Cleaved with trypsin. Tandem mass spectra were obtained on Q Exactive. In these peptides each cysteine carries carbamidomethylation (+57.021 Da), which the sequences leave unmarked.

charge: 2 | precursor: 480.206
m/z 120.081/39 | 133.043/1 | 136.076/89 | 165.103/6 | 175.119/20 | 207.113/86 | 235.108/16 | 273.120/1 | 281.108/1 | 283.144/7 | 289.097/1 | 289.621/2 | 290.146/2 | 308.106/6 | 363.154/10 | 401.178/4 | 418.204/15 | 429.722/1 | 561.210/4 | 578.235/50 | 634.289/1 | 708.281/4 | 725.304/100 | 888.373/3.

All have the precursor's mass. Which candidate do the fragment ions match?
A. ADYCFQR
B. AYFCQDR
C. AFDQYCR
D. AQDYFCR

Pick B, AYFCQDR. Match counts for b and y ions: 2 for A, 9 for B, 2 for C and 2 for D.

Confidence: confident
Annotation: 120.081 is immonium F; 133.043 is immonium C(cam); 136.076 is immonium Y; 175.119 is y1; 207.113 is a2; 235.108 is b2; 273.120 is y2-NH3; 281.108 is y4-NH3++; 289.097 is CQ internal; 289.621 is y4++; 290.146 is y2; 308.106 is FC internal; 363.154 is y5++; 401.178 is y3-NH3; 418.204 is y3; 561.210 is y4-NH3; 578.235 is y4; 708.281 is y5-NH3; 725.304 is y5; 888.373 is y6